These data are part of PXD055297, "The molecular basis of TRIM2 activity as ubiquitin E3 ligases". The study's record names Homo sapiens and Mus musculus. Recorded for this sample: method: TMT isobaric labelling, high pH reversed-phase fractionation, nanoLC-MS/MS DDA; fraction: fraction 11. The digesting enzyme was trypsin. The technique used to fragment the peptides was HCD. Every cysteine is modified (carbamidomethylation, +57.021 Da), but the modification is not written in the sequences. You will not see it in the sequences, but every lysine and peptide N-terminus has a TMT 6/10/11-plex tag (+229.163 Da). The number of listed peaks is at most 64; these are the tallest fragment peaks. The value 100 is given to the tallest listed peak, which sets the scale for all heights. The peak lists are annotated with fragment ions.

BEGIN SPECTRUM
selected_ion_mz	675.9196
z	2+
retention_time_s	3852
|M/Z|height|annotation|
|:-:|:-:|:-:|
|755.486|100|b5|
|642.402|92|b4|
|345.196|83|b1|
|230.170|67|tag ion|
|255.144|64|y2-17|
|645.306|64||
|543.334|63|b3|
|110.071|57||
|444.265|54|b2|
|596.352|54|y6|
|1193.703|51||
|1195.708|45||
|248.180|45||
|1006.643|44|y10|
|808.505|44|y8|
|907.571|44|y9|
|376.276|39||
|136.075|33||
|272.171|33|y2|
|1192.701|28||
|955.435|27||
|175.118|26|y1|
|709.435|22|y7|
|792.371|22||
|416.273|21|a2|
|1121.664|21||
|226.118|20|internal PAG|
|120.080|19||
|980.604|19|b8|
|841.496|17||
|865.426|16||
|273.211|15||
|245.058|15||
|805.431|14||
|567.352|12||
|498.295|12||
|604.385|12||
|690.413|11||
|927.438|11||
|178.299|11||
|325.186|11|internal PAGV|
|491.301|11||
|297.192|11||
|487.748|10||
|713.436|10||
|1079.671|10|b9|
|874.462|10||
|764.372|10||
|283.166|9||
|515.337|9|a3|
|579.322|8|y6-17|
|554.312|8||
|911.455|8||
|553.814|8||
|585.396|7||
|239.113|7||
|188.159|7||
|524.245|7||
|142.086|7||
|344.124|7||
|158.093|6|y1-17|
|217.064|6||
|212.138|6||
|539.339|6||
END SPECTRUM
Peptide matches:
  DVVVIPAGVPR, high, 99%
Elemental formula: C59[13C]4H108N15[15N]O16
Monoisotopic mass: 1349.8234 Da
Precursor mass error: +0.9 ppm
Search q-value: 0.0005
Cleavage: one end was not made by the enzyme